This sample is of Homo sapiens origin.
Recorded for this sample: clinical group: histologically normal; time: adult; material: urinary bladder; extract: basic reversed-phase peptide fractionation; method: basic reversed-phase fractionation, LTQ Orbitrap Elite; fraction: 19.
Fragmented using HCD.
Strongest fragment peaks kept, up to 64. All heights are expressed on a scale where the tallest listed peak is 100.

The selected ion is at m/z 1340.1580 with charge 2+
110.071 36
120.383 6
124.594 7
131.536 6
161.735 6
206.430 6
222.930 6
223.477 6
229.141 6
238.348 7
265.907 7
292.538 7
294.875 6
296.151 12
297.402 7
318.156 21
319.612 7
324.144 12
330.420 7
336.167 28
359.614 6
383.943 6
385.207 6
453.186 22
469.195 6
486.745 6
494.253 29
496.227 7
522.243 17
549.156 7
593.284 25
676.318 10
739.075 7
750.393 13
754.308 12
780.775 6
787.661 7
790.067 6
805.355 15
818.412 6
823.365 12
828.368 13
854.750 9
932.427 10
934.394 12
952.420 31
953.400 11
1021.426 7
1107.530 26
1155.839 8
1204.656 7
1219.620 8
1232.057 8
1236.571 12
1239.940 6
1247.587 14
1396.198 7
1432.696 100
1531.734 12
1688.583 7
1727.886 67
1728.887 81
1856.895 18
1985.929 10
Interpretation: PTHWATEEPVVPVEPMESMLRPF
Probability correct: 90%
Could also be: none
PTMs: none
Chemical formula: C122H183N29O35S2
Monoisotopic mass: 2678.2873 Da
Error: +5.3 ppm
Explained intensity: 65%
From protein: Filamin-C (FLNC, Q14315)
Location: 1763-1785
Measured neutral mass: 2678.301 Da
Fragment ions: y12 (1432.696) | y15 M+1 (1728.887) | y15 (1727.886) | imm(H) (110.071) | b8 (952.420) | a4 (494.253) | b3 (336.167) | y9 (1107.530) | b5 (593.284) | b3-H2O (318.156) | y16 (1856.895) | b4 (522.243) | b7-H2O (805.355) | b11 (1247.587) | y6 (750.393) | y10 (1236.571) | int(HW-CO) (296.151) | b8-H2O (934.394) | int(HW) (324.144) | b7 (823.365) | b6-H2O (676.318) | int(THWA) (496.227)